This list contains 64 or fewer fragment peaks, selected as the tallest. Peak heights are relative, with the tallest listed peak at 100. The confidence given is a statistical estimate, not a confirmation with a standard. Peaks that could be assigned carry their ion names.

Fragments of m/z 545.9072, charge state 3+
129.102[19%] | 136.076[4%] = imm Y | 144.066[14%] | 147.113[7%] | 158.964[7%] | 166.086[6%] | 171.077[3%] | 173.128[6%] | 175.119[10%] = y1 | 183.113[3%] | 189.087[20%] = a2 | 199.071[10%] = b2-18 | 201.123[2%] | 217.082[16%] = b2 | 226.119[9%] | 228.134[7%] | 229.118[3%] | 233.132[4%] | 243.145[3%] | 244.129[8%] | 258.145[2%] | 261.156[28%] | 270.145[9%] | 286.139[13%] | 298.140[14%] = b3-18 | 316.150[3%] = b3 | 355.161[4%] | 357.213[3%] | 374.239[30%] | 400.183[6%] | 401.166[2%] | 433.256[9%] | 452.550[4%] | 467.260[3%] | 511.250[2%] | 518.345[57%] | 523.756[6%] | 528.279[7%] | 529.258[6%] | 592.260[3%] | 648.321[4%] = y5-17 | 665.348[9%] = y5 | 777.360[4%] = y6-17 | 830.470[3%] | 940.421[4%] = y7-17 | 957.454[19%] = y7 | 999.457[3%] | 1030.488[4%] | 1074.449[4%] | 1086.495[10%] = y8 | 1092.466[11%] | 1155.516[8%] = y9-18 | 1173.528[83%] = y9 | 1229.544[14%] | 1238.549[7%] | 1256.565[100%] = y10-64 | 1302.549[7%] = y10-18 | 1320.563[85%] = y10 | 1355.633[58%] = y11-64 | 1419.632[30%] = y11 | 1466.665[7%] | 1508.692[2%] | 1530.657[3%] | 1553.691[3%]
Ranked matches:
  DTVM(ox)SEYEYNGRR [very strong, 99%]
Precursor mass error: +0.2 ppm; Bonds covered: 7 of 12; Measured neutral mass: 1634.700 Da

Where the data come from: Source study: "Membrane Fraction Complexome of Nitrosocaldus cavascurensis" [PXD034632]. Organism of origin: Candidatus Nitrosocaldus cavascurensis. Recorded for this sample: material: cell membrane fraction; medium: freshwater medium with 1 mM ammonium chloride and 1 mM pyruvate; setting: bioreactor batch culture at 68 °C, pH 7.0; extract: n-dodecyl-beta-D-maltoside solubilized membrane proteins, blue-native PAGE gel bands. For digestion, trypsin was used. The data come from Q Exactive HF. These are deconvoluted peaks, so an ion of higher charge, the precursor included, can appear at its 1+ m/z.